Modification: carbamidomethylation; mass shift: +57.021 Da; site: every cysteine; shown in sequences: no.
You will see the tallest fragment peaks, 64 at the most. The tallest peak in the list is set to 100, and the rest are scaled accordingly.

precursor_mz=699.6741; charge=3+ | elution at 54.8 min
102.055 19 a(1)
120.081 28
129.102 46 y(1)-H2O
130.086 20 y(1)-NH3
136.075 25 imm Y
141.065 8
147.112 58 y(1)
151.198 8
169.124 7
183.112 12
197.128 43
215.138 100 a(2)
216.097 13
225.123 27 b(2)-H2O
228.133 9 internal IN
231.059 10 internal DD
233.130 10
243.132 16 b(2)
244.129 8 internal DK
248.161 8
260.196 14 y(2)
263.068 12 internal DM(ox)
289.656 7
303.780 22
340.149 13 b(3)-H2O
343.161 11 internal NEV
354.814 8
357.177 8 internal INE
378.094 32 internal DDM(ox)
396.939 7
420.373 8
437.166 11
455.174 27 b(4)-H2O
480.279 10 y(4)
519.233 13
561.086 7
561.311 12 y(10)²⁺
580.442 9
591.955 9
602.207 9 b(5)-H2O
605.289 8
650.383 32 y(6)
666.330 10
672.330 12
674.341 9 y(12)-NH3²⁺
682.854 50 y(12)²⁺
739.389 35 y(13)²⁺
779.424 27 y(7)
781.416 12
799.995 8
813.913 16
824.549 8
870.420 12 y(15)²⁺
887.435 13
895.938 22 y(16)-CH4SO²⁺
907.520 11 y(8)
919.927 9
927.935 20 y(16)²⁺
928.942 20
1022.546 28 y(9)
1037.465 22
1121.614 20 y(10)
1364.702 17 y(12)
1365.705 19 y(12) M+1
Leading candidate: ELDDM(ox)INEVDKEGLGYIK
Match probability: 99%
Precursor mass error: +1.0 ppm
Explained intensity: 68%
Backbone bonds with an ion: 12 of 17
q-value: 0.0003
Protein match: Calmodulin-like protein 12 (LOC116305655, A0A6P8IVY0)
Location: 229-246
Measured neutral mass: 2096.000 Da

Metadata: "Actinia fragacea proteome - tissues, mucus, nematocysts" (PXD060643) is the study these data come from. Sample origin: Actinia fragacea. Conditions of this sample: extract: SDT buffer protein extract, trypsin digest. Digestion of the proteins employed trypsin. Spectra were acquired by HCD fragmentation; the instrument was Q Exactive HF.